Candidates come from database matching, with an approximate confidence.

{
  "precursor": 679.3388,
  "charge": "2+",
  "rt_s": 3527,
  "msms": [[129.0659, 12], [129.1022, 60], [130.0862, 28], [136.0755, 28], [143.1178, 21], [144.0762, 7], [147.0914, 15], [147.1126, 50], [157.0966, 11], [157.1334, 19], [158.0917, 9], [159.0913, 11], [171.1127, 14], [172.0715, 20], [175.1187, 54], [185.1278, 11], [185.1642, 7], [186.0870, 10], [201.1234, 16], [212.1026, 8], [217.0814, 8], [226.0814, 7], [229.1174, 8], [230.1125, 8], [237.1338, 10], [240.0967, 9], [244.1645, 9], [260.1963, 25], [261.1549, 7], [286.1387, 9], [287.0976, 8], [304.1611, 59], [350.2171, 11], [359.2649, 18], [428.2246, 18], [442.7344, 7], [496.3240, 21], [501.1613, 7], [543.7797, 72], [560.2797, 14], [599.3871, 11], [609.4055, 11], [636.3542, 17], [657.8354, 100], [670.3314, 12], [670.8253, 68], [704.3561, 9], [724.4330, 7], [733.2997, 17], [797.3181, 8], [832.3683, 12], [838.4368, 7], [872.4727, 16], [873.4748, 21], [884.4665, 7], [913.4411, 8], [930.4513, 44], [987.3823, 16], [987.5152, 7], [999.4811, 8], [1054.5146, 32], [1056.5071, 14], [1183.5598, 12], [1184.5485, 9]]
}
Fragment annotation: 129.1022 -> a1; 157.0966 -> b1; 158.0917 -> y1-NH3; 175.1187 -> y1; 304.1611 -> y2; 428.2246 -> b3; 543.7797 -> y9²⁺; 670.3314 -> prec-H2O²⁺; 670.8253 -> prec-NH3²⁺; 704.3561 -> y6; 838.4368 -> b7; 930.4513 -> y8; 1054.5146 -> b9; 1183.5598 -> b10; 1184.5485 -> y10-NH3
Proposed sequence: (carb)-IDRPEAISEER
Certainty: moderate
Measured neutral mass: 1356.663 Da

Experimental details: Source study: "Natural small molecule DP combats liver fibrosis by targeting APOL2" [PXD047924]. The sample under study is from Homo sapiens. Recorded for this sample: strain: LX-2; material: hepatic stellate cells (live-cell labeling); comparison: 20 µM DP-PT probe versus 20 µM DP-PT probe plus 100 µM DP. Cleaved with trypsin. Instrument and fragmentation method: Q Exactive, HCD.